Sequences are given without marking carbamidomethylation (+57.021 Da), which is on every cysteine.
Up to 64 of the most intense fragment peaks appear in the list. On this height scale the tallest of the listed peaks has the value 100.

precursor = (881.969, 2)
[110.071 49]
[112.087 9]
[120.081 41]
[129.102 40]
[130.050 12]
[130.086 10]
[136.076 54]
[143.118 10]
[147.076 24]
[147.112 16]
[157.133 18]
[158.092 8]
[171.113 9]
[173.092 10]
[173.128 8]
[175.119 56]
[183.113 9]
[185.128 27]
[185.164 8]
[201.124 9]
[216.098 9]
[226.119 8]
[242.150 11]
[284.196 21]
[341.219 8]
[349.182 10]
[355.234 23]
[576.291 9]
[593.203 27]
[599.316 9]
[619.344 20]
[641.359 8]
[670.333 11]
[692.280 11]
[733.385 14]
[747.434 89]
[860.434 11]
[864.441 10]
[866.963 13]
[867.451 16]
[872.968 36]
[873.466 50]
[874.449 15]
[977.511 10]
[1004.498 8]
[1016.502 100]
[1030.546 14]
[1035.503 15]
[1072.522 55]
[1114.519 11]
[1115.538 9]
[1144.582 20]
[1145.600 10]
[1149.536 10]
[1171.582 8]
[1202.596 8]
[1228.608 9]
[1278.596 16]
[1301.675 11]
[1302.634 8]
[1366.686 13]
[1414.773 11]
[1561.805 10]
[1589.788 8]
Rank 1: AIVAIENPADVSVISSR + a sodium ion in place of a proton (+21.982 Da) (site open), 90%
Fragment annotation:
ion	m/z
y1+	175.119
y3+	349.182
y7+	747.434
y10+	1030.546
y11+	1144.582
b2+	185.128
b3+	284.196
b4+	355.234
b6+	619.344
b7+	733.385
b10+	1016.502
b12+	1202.596
b13+	1301.675
b14+	1414.773
y1-NH3+	158.092
y12-NH3+	1278.596
y15-NH3+	1561.805
a2+	157.133
precursor-H2O++	872.968
precursor-NH3++	873.466
int. VA-CO	143.118
int. VA	171.113
int. IS-CO	173.128
int. IS-H2O	183.113
int. IS	201.124
Imm-R-NH3	112.087

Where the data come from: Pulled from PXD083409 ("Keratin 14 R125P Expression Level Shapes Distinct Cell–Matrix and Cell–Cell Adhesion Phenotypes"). Origin (species): Homo sapiens. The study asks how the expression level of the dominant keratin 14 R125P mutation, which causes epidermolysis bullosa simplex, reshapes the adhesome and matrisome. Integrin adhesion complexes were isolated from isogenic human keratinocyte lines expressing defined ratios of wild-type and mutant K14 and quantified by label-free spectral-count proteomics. Sample conditions: material: integrin adhesion complexes from keratinocytes; time: 72 h culture; extract: DTBP-crosslinked integrin adhesion complex isolation, in-gel trypsin digestion. enzyme=trypsin. What were the spectra measured on? Q Exactive HF.